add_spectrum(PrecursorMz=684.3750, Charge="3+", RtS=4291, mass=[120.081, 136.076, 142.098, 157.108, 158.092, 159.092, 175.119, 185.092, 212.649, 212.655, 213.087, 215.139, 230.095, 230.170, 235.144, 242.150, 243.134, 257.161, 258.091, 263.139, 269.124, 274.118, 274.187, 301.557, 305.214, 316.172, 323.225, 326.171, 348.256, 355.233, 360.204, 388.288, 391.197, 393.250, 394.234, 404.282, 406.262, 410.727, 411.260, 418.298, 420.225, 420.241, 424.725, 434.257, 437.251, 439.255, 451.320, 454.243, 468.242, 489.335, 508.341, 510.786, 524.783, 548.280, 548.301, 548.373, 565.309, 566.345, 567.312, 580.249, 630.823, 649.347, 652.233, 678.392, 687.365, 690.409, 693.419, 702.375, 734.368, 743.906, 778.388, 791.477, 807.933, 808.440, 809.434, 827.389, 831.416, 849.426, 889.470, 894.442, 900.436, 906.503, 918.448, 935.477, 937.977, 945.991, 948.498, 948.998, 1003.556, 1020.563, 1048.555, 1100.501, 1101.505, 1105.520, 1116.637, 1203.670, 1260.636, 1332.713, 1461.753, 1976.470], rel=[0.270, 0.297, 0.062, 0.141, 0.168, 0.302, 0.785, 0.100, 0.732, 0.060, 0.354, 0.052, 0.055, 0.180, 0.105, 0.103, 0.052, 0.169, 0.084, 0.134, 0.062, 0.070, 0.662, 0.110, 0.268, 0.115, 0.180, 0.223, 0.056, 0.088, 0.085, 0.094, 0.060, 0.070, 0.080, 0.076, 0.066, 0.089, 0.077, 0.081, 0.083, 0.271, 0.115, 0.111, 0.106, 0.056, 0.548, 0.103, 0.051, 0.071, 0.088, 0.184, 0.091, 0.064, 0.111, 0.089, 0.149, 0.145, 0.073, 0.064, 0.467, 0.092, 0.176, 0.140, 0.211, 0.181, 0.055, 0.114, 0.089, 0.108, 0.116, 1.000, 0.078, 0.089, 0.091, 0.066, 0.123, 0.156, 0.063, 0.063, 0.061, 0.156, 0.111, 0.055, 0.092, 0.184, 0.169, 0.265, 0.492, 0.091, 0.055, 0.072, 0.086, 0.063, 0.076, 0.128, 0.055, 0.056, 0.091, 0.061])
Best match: [TMTpro]-EREESLPDLLQYVR, 99%
PTMs: a TMTpro tag on the N-terminus
Theoretical neutral mass: 2050.1020 Da
Intensity explained: 56%
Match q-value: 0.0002
Protein: Kelch-like protein 12 (Klhl12, Q8R2H4)
Order not shown by the fragments: none
Fragment annotation: 175.119: y1; 274.187: y2; 437.251: y3; 565.309: y4; 678.392: y5; 791.477: y6; 906.503: y7; 1003.556: y8; 1116.637: y9; 1203.670: y10; 1332.713: y11; 1461.753: y12; 809.434: y13^2; 434.257: b1; 360.204: b3^2; 424.725: b4^2; 935.477: b5; 468.242: b5^2; 1048.555: b6; 524.783: b6^2; 1260.636: b8; 630.823: b8^2; 687.365: b9^2; 743.906: b10^2; 807.933: b11^2; 889.470: b12^2; 157.108: y1-18; 158.092: y1-17; 257.161: y2-17; 420.225: y3-17; 548.280: y4-17; 702.375: b3-17; 831.416: b4-17; 918.448: b5-17; 406.262: a1; 1020.563: a6; 185.092: internal PD-28; 213.087: internal PD; 235.144: internal YV-28; 242.150: internal LQ; 263.139: internal YV; 326.171: internal LPD; 355.233: internal LLQ; 391.197: internal QYV; 439.255: internal LPDL; 567.312: internal PDLLQ; 136.076: Y immonium; 305.214: cleaved tag; 808.440: b11^2 iso1

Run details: Sample from Rattus norvegicus. Recorded for this sample: material: whole brain. The protease here was trypsin. The peptide ions were fragmented by HCD; the mass spectrometer was Orbitrap Fusion.